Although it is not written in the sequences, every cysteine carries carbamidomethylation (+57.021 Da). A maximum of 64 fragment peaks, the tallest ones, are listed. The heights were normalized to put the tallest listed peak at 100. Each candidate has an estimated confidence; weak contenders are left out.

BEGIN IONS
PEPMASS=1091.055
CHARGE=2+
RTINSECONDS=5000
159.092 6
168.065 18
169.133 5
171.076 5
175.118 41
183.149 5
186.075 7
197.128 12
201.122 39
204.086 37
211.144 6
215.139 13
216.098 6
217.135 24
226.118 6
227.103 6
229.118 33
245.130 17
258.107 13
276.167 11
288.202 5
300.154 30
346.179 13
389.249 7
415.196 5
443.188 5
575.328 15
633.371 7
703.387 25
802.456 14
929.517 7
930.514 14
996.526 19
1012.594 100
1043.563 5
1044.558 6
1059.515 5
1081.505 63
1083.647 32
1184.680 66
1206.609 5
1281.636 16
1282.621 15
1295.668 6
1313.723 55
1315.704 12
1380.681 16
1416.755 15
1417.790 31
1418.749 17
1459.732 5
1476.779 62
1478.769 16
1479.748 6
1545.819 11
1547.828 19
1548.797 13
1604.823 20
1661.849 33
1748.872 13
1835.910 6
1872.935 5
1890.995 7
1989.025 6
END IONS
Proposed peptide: MLTSSGGAYETAPIVQWLTR (99%)
Modifications: none
Molecular formula: C97H153N25O30S
Matched intensity: 54%
Precursor neutral mass: 2180.095 Da
Termini: one end was not made by the enzyme
Explained peaks: 159.092 Imm-W | 175.118 y1 | 183.149 internal PI-CO | 197.128 internal LT-H2O | 211.144 internal PI | 215.139 internal LT | 217.135 a2 | 245.130 b2 | 276.167 y2 | 346.179 b3 | 389.249 y3 | 415.196 b4-H2O | 575.328 y4 | 703.387 y5 | 802.456 y6 | 1012.594 y8 | 1083.647 y9 | 1184.680 y10 | 1313.723 y11 | 1459.732 y12-NH3 | 1476.779 y12 | 1547.828 y13 | 1604.823 y14 | 1661.849 y15 | 1748.872 y16 | 1835.910 y17

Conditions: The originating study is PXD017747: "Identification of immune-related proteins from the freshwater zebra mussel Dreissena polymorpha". The sample originates from Dreissena polymorpha. The protein sample was treated with trypsin for digestion. The mass spectrometer was Q Exactive HF.